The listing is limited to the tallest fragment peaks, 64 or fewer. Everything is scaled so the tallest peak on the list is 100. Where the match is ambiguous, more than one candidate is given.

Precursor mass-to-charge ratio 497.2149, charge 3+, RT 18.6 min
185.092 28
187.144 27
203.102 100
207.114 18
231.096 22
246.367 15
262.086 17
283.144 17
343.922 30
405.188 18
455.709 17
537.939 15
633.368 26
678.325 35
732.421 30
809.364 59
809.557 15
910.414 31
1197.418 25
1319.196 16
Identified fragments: 678.325 y5, 809.364 y6, 405.188 y6++, 910.414 y7, 455.709 y7++, 231.096 b2, 1197.418 b10-H2O, 203.102 a2
Putative IDs:
1. TEDSFTMC(cam)ENKK | 0.90
Modifications: carbamidomethylation on C8
Chemical formula: C60H96N16O24S2
Monoisotopic mass: 1488.6225 Da
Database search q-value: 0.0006
Observed mass: 1488.623 Da

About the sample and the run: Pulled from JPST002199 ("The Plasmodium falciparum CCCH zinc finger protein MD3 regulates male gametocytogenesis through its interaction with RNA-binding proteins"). The protease used was trypsin. The technique used to fragment the peptides was HCD.